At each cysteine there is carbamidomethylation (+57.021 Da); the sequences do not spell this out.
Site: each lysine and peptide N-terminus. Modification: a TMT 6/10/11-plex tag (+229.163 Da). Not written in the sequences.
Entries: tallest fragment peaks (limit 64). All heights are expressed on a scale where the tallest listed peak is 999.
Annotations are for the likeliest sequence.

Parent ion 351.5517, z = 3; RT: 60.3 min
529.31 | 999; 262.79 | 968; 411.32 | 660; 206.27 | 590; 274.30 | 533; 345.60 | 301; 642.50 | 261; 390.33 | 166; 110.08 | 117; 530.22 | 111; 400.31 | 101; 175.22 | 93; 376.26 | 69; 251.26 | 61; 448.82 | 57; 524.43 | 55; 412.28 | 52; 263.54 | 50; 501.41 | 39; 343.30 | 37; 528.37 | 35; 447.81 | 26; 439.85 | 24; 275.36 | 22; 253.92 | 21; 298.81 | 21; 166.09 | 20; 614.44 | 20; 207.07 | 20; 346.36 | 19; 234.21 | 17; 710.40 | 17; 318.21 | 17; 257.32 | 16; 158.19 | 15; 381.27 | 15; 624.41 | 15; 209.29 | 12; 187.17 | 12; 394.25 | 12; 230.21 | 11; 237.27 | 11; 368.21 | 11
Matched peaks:
175.22	y1
274.30	y2
411.32	y3
206.27	y3++
524.43	y4
262.79	y4++
343.30	b1
400.31	b2
529.31	b3
642.50	b4
390.33	b5++
439.85	b6++
501.41	a3
345.60	precursor-H2O+++
110.08	imm(H)
412.28	y3 iso1
530.22	b3 iso1
Potential peptides:
  LGEIHVR | 99%
Mods: only the fixed ones
Mass error: -0.8 ppm
Bond coverage: 6 of 6
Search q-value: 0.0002
Measured neutral mass: 1051.633 Da
Order not shown by the fragments: none

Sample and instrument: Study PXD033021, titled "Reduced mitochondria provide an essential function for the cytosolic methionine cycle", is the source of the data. organism=Paratrimastix pyriformis. Sample details: material: cells; tmt channels: differential centrifugation subcellular fractions (LOPIT). Proteins were cut into peptides with trypsin. For these measurements the instrument was Orbitrap Fusion and fragmentation was done by CID. Low-resolution MS/MS; allow 0.5 m/z on fragment masses.